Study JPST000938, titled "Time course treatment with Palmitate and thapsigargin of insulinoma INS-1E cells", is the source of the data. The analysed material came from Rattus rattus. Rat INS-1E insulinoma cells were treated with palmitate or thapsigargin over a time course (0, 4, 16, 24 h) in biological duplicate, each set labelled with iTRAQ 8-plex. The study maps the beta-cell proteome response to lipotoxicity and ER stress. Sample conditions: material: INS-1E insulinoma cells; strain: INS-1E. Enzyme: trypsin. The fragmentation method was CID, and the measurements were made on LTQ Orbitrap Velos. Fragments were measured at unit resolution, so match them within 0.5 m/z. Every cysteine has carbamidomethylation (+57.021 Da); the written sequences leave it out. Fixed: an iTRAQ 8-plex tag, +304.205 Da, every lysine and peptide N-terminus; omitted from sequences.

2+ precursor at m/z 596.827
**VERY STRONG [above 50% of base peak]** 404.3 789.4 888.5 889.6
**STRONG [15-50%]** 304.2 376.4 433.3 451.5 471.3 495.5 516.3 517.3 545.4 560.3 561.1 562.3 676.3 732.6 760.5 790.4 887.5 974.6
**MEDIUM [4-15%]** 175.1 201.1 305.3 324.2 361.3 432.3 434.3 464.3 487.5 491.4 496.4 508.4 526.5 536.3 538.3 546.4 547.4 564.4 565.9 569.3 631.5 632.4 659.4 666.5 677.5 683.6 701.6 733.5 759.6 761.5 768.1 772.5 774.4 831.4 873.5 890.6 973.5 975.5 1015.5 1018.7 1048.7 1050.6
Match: VLNEEER [99%]
Modified residues: only the fixed ones
Chemical formula: C43[13C]7H85N14[15N]O18
Intensity explained: 35%
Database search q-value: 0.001
Stretches of unproven order: none
Explained peaks: 175.1: y1 | 304.2: y2 | 376.4: a1 | 404.3: b1 | 433.3: y3 | 434.3: y3 isotope | 517.3: b2 | 562.3: y4 | 631.5: b3 | 676.3: y5 | 677.5: y5 isotope | 760.5: b4 | 761.5: b4 isotope | 789.4: y6 | 790.4: y6 isotope | 1018.7: b6